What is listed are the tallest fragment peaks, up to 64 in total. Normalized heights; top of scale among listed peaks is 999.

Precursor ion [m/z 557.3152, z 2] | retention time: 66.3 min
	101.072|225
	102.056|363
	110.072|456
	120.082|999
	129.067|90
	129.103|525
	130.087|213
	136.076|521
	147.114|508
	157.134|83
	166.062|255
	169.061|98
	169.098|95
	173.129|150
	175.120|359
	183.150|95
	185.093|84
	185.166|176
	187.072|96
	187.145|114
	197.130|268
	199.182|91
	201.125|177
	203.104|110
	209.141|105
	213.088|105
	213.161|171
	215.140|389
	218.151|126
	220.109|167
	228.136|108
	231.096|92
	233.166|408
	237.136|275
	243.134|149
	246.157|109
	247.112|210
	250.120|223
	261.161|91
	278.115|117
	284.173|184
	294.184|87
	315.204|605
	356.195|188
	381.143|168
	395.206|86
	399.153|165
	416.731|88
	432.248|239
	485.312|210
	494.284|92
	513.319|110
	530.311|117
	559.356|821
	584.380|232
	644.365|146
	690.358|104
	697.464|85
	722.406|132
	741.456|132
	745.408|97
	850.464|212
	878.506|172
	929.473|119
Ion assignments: a1+ 102.06, y1-H2O+ 129.10, y1-NH3+ 130.09, y1+ 147.11, b2-H2O+ 169.06, b2+ 187.07, y2-NH3+ 201.13, y2+ 218.15, y3+ 315.20, b4-H2O+ 399.15, y5+ 485.31, y6+ 584.38, y7+ 697.46
Leading candidate: EGETLVGLPAK (prob. 99%)
PTMs: none; Elemental formula: C49H84N12O17; Monoisotopic mass: 1112.6077 Da; Intensity explained: 25%; Backbone bonds with an ion: 7 of 10; Protein match: Hsp70 family ATPase (SSQ1, A0A1D8PRH1); Species: Candida albicans; Measured neutral mass: 1112.616 Da

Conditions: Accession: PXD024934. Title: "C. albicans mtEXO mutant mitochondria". Sample origin: Candida albicans. Conditions of this sample: material: isolated mitochondria; extract: FASP trypsin digest. The digest was prepared with trypsin. Note that the data were acquired on LTQ Orbitrap Elite with HCD fragmentation.